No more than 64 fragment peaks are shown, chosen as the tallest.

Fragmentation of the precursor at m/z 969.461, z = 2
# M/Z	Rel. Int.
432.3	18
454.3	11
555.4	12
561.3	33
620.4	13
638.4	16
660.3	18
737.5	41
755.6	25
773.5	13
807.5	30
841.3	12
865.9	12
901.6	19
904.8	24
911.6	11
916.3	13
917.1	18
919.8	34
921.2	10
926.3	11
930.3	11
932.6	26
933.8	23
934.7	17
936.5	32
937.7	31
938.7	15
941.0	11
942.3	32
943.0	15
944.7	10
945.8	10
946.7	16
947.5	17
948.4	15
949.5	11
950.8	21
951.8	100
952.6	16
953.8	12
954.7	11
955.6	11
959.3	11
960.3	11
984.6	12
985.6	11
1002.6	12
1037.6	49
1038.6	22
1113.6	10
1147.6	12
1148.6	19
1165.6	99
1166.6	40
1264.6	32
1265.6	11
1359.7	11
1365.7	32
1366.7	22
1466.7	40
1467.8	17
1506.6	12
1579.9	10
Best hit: EQTLTTVQTEM[Oxidation]VEQER 99%
Modifications: oxidation on M11
Chemical formula: C78H132N22O33S
Calculated mass: 1936.9048 Da
Explained intensity: 48%
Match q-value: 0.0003
Protein: Golgb1 protein (Golgb1, B2RWW2)
Taxon: Mus musculus
Observed mass: 1936.907 Da
Order not shown by the fragments: E1-T3, Q14-R16
Ions assigned: 1165.6 -> y9; 1037.6 -> y8; 1166.6 -> y9 isotope; 1466.7 -> y12; 561.3 -> y4; 1365.7 -> y11; 1264.6 -> y10; 936.5 -> y7; 807.5 -> y6; 1366.7 -> y11 isotope; 1038.6 -> y8 isotope; 1148.6 -> y9-NH3; 901.6 -> b8; 660.3 -> y5; 432.3 -> y3; 1467.8 -> y12 isotope; 773.5 -> b7; 555.4 -> b5-H2O; 984.6 -> b9-H2O; 1506.6 -> b13; 1002.6 -> b9; 1147.6 -> y9-H2O; 454.3 -> b4-H2O; 1265.6 -> y10 isotope; 1359.7 -> b12-H2O; 1113.6 -> b10-H2O; 1579.9 -> y13

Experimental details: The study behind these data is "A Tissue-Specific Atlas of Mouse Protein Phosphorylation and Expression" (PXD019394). The sample originates from Mus musculus. Sample conditions: run type: fraction series; material: brain; extract: whole proteome, in-gel tryptic digest; fraction: 1. Protein digestion was performed with trypsin. The spectra come from LTQ Orbitrap, and fragmentation was by CID. Fragments were measured at unit resolution, so match them within 0.5 m/z.